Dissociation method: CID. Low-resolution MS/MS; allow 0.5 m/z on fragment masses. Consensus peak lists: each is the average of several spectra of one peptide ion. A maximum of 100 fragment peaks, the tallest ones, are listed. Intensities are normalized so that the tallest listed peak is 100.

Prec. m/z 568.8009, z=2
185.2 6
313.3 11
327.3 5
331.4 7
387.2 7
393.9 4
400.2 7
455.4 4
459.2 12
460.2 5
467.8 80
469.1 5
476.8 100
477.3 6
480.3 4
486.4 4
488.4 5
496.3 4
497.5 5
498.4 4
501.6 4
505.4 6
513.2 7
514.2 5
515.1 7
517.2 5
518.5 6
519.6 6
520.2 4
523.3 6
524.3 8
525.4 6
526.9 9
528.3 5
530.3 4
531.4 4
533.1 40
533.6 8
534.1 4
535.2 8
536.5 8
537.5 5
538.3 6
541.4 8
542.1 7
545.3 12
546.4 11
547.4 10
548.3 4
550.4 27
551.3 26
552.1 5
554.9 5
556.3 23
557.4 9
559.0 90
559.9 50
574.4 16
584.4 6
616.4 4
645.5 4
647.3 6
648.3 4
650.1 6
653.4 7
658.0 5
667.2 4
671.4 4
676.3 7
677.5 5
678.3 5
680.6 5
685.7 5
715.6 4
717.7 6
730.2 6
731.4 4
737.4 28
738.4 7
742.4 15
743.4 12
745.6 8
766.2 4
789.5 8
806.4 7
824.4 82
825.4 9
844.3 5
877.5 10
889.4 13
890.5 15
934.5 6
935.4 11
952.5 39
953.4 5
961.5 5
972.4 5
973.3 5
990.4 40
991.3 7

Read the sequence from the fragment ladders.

The precursor at m/z 568.8009 with charge 2+ has a neutral mass of 1135.587 Da.

y ladder as read from the C-terminus, with water plus a proton (19.018) as the base:
y 331.4: +312.4 = tentatively R + R
y 459.2: +127.8 = K/Q
y 574.4: +115.2 = D
y 737.4: +163.0 = Y
y 824.4: +87.0 = S
y 952.5: +128.1 = K/Q
Spacing between the final y ion and MH+: 184.1 = tentatively A + L/I, or P + S, order unknown

Reading the b ions from the N-terminus, with a proton (1.007) as the start:
b2 185.2: +184.2 = tentatively A + L/I, or P + S, order unknown
b3 313.3: +128.1 = K/Q
b4 400.2: +86.9 = S
b 877.5: +477.3 = a gap that this step does not resolve
b 990.4: +112.9 = L/I
Between the last b ion and the whole peptide (MH+ - H2O): 128.2 = K/Q

The complement of y 331.4 lies 71.3 from b 877.5: A

So far the sequence reads [184.2](K/Q)SYD(K/Q)AL(K/Q), with masses in place of the unread parts. Each L may be isoleucine.

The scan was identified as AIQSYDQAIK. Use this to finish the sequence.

184.2: AI, 184.121 by calculation
Total: 1135.587 Da calculated, 1135.587 Da from the precursor.

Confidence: firm, 99%
Peak assignments: {"185.2": "b2", "313.3": "b3", "331.4": "y3", "400.2": "b4", "459.2": "y4", "476.8": "y8++", "524.3": "y9-H2O++", "533.1": "y9++", "545.3": "b5-H2O", "556.3": "y5-H2O", "557.4": "y5-H2O iso1", "574.4": "y5", "737.4": "y6", "738.4": "y6 iso1", "789.5": "b7-NH3", "824.4": "y7", "825.4": "y7 iso1", "877.5": "b8", "934.5": "y8-H2O", "935.4": "y8-NH3", "952.5": "y8", "953.4": "y8 iso1", "972.4": "b9-H2O", "990.4": "b9", "991.3": "b9 iso1"}